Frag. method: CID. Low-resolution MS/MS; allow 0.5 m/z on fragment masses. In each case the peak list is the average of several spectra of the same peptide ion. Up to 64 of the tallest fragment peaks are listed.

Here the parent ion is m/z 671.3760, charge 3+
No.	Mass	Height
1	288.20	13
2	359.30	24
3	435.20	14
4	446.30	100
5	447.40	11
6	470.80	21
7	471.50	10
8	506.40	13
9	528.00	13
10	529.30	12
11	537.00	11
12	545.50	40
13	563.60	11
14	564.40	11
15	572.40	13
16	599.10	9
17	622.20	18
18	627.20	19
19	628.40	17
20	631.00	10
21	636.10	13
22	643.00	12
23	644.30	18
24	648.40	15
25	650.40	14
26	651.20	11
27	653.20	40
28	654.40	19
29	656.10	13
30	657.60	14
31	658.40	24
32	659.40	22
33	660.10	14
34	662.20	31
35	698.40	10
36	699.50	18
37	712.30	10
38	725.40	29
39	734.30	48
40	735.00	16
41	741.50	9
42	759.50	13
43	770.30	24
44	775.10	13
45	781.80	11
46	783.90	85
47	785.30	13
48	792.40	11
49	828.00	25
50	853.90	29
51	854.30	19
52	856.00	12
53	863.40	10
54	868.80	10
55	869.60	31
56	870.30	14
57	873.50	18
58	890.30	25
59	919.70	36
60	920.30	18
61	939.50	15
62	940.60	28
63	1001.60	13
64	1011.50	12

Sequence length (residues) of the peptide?
A total of 20 residues.

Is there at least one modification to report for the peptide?
No.

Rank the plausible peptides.
SQDVVVAAVAAQNTLVSALR (very strong, 99%)

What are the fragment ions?
288.20: y2, 359.30: y3, 446.30: y4, 447.40: y4+i, 470.80: b10^2, 506.40: b11^2, 529.30: b5, 537.00: y10^2, 545.50: y5, 572.40: y11^2, 622.20: y12^2, 657.60: y13^2, 658.40: y6, 699.50: b7, 734.30: b15^2, 741.50: y7-H2O, 759.50: y7, 770.30: b8, 783.90: b16^2, 869.60: b9, 873.50: y8, 919.70: b19^2, 940.60: b10, 1001.60: y9, 1011.50: b11

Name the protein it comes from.
eIF-2-alpha kinase activator gcn1 (gcn1, Q10105), residues 2188 to 2207.